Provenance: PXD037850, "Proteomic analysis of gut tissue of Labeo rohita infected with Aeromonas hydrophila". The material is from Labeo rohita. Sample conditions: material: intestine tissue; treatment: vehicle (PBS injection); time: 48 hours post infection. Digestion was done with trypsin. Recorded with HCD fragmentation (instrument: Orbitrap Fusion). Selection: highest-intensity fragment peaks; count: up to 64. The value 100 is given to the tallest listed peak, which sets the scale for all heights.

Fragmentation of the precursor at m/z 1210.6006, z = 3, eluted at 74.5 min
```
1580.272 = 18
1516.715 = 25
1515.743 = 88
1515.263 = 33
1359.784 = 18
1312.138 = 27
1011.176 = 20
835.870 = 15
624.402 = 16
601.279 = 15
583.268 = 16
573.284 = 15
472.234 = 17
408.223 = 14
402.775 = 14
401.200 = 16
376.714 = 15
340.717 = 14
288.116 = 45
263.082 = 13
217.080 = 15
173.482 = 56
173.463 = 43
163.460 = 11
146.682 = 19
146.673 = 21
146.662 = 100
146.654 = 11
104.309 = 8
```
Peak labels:
y6: 624.402
y13: 1359.784
y30^2+: 1515.263
b2 +SE: 217.080
b3 +A: 288.116
b4 +L: 401.200
b5 +A: 472.234
b6 +E: 601.279
b6-H2O: 583.268
a6: 573.284
internal PPAAA: 408.223
Shortlist:
1) SEALAEPPAAAPEEHASAPEAEDPAPVLEEPVLAPK [about even]
Observed mass: 3628.780 Da